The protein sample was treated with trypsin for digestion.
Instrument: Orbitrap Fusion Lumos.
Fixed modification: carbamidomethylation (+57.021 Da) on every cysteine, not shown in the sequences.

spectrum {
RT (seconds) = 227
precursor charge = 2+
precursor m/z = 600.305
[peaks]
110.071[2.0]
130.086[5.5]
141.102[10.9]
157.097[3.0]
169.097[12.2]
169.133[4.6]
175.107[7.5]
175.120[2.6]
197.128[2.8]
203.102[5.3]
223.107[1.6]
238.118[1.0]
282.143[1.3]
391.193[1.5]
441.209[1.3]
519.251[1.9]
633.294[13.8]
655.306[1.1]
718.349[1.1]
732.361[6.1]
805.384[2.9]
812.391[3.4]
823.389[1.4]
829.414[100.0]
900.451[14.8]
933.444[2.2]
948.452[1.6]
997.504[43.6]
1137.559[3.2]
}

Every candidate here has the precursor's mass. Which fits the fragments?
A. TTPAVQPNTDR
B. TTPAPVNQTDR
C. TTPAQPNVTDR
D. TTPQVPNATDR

Option: B; peptide: TTPAPVNQTDR. How many b and y ions does each candidate match? 6 for A, 9 for B, 6 for C and 5 for D.

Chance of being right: 0.99
Assigned peaks:
mz,ion
829.41,y7
997.50,y9
900.45,y8
633.29,y5
169.10,int(PA)
141.10,int(PA-CO)
175.11,a2
732.36,y6
203.10,b2
169.13,int(PV-CO)
812.39,y7-NH3
197.13,int(PV)
175.12,y1
519.25,y4
391.19,y3
282.14,b3-H2O
655.31,int(PVNQTD)